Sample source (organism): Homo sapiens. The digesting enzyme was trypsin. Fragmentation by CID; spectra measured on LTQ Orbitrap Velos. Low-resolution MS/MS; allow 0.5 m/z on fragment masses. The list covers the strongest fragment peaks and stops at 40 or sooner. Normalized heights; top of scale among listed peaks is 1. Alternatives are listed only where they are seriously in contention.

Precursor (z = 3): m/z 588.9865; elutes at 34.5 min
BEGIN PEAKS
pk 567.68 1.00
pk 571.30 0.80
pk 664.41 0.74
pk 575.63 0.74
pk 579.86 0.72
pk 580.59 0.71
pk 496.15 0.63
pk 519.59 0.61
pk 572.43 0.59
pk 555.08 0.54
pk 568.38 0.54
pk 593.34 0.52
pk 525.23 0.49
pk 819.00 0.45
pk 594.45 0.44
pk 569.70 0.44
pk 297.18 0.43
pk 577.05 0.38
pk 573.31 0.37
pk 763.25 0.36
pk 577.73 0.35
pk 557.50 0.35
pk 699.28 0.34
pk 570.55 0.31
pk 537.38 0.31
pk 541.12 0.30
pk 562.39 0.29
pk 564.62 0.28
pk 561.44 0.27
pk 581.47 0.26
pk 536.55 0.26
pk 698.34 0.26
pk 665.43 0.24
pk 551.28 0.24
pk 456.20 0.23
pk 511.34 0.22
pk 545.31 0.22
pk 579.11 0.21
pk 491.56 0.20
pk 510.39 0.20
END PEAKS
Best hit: KLKLDVGEAM[+15.9949]APPSHR
How sure: 90%
Matched intensity: 18% | Cleavages seen: 5 of 15 | Order not fixed by the main ion series: L2-K3, L4-M10, P13-R16
Annotation:
y4	496.15
b10²⁺	551.28
y5	593.34
y6	664.41
y6 13C	665.43
y13²⁺	698.34
y15²⁺	819.00